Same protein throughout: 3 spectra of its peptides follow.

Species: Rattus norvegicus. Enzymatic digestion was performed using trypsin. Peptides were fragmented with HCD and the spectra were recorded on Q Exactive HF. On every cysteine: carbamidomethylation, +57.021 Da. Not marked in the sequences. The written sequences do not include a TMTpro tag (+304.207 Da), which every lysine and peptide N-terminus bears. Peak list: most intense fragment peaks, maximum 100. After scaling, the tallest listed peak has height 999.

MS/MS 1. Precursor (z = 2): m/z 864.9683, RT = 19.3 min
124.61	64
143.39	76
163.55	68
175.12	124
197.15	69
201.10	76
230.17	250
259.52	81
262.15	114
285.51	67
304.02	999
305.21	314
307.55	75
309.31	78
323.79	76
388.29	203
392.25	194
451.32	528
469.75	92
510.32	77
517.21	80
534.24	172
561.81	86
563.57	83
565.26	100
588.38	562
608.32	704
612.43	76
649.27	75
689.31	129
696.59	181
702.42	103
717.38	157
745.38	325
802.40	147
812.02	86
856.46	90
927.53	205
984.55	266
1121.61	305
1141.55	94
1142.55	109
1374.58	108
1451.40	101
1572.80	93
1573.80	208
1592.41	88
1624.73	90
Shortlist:
- STDHGPQNHK [0.99]
Fragment ions: 608.32 is b3; 588.38 is y2; 451.32 is y1; 745.38 is b4; 305.21 is cleaved tag; 1121.61 is y7; 984.55 is y6; 927.53 is y5; 392.25 is b1; 717.38 is a4; 802.40 is b5; 1142.55 is b8 iso1; 702.42 is y3; 1141.55 is b8; 856.46 is prec-NH3++

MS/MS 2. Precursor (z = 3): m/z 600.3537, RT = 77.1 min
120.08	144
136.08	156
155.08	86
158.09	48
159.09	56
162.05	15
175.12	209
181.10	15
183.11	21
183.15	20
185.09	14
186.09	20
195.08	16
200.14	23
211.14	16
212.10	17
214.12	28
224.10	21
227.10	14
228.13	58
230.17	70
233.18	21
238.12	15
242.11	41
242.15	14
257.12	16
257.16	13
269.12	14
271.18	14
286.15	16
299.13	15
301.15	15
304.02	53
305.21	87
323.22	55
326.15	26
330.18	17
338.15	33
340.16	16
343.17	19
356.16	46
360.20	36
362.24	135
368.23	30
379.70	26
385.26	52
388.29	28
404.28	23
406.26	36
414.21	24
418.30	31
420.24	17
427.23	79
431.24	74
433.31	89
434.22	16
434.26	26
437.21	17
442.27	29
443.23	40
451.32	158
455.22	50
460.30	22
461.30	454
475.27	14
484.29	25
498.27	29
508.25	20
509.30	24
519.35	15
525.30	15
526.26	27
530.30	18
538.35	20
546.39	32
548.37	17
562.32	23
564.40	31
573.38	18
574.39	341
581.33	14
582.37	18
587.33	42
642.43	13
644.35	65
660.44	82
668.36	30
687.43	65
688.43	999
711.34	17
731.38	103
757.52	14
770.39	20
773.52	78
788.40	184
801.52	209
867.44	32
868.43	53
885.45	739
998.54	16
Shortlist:
- GVINIIPGSGGVAGQR [0.99]
Fragment ions: 688.43 is b4; 885.45 is y10; 461.30 is b2; 574.39 is b3; 175.12 is y1; 801.52 is b5; 788.40 is y9; 362.24 is b1; 731.38 is y8; 433.31 is a2; 305.21 is cleaved tag; 155.08 is internal PG; 660.44 is a4; 773.52 is a5; 431.24 is y4; 644.35 is y7; 228.13 is internal IN; 868.43 is y10-NH3; 455.22 is internal PGSGGV; 158.09 is y1-NH3; 356.16 is internal PGSGG; 587.33 is y6; 242.11 is internal PGS; 443.23 is y10++; 360.20 is y3; 867.44 is y10-H2O; 546.39 is a3; 214.12 is internal GGV; 414.21 is y4-NH3; 200.14 is internal IN-CO; 224.10 is internal PGS-H2O; 183.15 is internal IP-CO; 770.39 is y9-H2O; 186.09 is internal GQ; 343.17 is y3-NH3; 530.30 is y5; 286.15 is y2-NH3; 434.22 is y10-H2O++; 257.12 is internal AGQ; 998.54 is y11; 211.14 is internal IP; 301.15 is internal SGGV; 299.13 is internal PGSG

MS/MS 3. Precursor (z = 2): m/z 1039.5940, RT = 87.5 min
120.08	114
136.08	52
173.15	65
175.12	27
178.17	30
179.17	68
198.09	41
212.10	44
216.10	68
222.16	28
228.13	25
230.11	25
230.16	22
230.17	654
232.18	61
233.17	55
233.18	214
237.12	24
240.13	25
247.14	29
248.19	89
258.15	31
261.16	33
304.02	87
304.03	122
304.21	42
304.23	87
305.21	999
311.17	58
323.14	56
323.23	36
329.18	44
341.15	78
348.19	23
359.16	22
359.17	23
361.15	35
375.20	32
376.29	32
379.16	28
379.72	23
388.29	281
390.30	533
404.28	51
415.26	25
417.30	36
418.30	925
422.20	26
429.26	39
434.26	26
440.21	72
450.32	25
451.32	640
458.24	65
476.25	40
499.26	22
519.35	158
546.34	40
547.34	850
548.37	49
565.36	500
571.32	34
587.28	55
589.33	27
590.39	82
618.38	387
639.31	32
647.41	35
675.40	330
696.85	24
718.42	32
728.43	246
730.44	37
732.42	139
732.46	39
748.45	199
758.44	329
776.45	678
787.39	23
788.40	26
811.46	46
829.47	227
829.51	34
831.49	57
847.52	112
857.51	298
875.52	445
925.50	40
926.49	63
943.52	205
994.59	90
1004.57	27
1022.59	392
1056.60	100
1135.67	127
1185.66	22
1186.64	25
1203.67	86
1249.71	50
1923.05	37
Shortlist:
- LEAGTVFINTYNK [0.99]
Fragment ions: 305.21 is cleaved tag; 418.30 is b1; 547.34 is b2; 776.45 is b5; 451.32 is y1; 390.30 is a1; 565.36 is y2; 875.52 is b6; 1022.59 is b7; 618.38 is b3; 675.40 is b4; 758.44 is b5-H2O; 857.51 is b6-H2O; 728.43 is y3; 829.47 is y4; 943.52 is y5; 748.45 is a5; 519.35 is a2; 1135.67 is b8; 120.08 is imm F; 847.52 is a6; 1056.60 is y6; 994.59 is a7; 1203.67 is y7; 590.39 is a3; 216.10 is internal NT; 926.49 is y5-NH3; 311.17 is internal INT-H2O; 233.17 is internal FI-CO; 136.08 is imm Y; 1249.71 is b9; 811.46 is y4-H2O; 212.10 is internal AGT-H2O; 329.18 is internal INT; 198.09 is internal NT-H2O; 476.25 is internal FINT; 925.50 is y5-H2O; 647.41 is a4; 361.15 is internal NTY-H2O; 261.16 is internal FI; 375.20 is internal FIN; 258.15 is internal GTV; 247.14 is internal VF; 379.16 is internal NTY; 1004.57 is b7-H2O; 228.13 is internal IN; 1186.64 is y7-NH3; 240.13 is internal GTV-H2O; 230.11 is internal AGT; 348.19 is internal TVF; 1185.66 is y7-H2O; 359.16 is internal EAGT

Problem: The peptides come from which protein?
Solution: 10-formyltetrahydrofolate dehydrogenase (Aldh1l2, A0A8I5ZRH3).

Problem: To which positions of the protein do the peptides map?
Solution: GVINIIPGSGGVAGQR (642-657), STDHGPQNHK (764-773), LEAGTVFINTYNK (874-886).

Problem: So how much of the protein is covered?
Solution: The peptides include 39 of the 923 residues of the protein (4%).